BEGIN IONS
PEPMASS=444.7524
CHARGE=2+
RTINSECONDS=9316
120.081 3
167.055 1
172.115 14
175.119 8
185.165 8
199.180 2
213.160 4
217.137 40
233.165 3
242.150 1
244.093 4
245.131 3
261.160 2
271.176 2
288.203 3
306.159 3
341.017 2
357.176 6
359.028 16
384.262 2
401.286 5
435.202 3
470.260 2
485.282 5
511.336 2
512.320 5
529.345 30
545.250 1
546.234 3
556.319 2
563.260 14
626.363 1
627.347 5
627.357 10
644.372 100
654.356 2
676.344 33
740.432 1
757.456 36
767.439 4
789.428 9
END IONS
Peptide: MIDQLIR
Probability correct: 0.80
Alternative assignments: MLDQLIR 0.20
Leucine and isoleucine cannot be told apart here.
Ion assignments, assuming the first:
175.119,y1
217.137,a2
242.150,int QL
244.093,int DQ
245.131,b2
271.176,y2-NH3
288.203,y2
357.176,int IDQ
384.262,y3-NH3
401.286,y3
470.260,int IDQL
511.336,y4-H2O
512.320,y4-NH3
529.345,y4
626.363,y5-H2O
627.347,y5-NH3
644.372,y5
740.432,y6-NH3
757.456,y6

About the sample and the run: Derived from Schaalia odontolytica. Digestion of the proteins employed trypsin. Measured on Orbitrap Fusion.